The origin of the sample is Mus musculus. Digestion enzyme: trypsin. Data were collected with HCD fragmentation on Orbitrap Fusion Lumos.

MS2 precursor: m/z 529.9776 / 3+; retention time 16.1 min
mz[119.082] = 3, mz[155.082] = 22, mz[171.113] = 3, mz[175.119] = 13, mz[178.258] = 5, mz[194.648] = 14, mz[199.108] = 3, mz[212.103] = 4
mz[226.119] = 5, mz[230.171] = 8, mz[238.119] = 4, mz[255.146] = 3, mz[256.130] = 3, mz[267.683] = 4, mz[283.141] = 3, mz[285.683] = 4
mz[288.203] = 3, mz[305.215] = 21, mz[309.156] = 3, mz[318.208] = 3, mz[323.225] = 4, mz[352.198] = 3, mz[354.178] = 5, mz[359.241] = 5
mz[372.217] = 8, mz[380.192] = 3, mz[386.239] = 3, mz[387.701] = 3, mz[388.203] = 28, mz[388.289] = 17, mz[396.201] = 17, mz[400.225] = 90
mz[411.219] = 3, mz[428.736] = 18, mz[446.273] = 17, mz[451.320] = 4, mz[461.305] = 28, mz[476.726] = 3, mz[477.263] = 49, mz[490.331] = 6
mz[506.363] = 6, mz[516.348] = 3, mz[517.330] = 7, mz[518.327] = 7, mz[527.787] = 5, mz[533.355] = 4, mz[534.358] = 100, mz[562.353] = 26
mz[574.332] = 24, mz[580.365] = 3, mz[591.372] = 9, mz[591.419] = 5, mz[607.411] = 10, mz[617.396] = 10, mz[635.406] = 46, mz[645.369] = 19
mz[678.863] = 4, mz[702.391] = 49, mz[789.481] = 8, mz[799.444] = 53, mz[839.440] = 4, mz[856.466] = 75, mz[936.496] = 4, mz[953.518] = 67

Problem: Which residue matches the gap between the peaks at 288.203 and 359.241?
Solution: gap=71.038; residue=alanine (A); residue mass=71.037

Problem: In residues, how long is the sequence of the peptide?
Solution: Number of residues: 13.

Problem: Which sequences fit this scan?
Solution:
  TK(+304.21)TPGPGAQSALR [99%]

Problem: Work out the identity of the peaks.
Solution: 155.08 (internal-PG) | 171.11 (internal-TP-CO) | 175.12 (y1) | 199.11 (internal-TP) | 212.10 (internal-GPG) | 226.12 (internal-PGA) | 238.12 (internal-TPG-H2O) | 256.13 (internal-TPG) | 267.68 (b2^2) | 283.14 (internal-GPGA) | 288.20 (y2) | 305.22 (intact tag) | 309.16 (internal-PGPG) | 318.21 (b3^2) | 354.18 (internal-PGAQ) | 359.24 (y3) | 380.19 (internal-PGPGA) | 386.24 (b5-H2O^2) | 400.23 (y8^2) | 428.74 (y9^2) | 446.27 (y4) | 477.26 (y10^2) | 506.36 (a2) | 516.35 (b2-H2O) | 517.33 (b2-NH3) | 527.79 (y11^2) | 534.36 (b2) | 574.33 (y5) | 607.41 (a3) | 617.40 (b3-H2O) | 635.41 (b3) | 645.37 (y6) | 702.39 (y7) | 789.48 (b5) | 799.44 (y8) | 839.44 (y9-NH3) | 856.47 (y9) | 936.50 (y10-NH3) | 953.52 (y10)

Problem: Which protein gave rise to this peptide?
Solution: Small ribosomal subunit protein uS11 (Rps14, P62264), residues 105 to 117.

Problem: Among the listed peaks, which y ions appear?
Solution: y1, y2, y3, y4, y5, y6, y7, y8, y9, y10 and y11.